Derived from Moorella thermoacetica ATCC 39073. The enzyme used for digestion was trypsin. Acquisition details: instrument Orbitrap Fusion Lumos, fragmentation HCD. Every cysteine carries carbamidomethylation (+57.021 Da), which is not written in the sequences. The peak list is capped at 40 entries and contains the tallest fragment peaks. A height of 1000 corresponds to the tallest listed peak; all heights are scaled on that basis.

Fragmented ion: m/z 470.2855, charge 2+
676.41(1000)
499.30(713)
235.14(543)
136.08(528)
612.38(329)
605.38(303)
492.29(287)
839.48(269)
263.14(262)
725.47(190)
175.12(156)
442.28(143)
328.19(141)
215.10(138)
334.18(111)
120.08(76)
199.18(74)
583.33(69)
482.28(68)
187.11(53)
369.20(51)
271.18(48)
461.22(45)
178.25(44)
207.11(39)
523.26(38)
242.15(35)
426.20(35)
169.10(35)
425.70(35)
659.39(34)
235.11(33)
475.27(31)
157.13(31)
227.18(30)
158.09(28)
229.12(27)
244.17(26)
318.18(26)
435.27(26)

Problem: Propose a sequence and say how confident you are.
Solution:
* VDLLGPLGR (confidence 0.99)

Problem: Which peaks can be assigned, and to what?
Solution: 499.30 [y5], 612.38 [y6], 725.47 [y7], 175.12 [y1], 442.28 [y4], 328.19 [b3], 215.10 [b2], 187.11 [a2], 158.09 [y1-NH3]
Probable co-eluting peptide: VYALGFLR [z=2] - 263.14 [b2], 334.18 [b3], 435.27 [y3], 492.29 [y4], 605.38 [y5], 676.41 [y6], 839.48 [y7]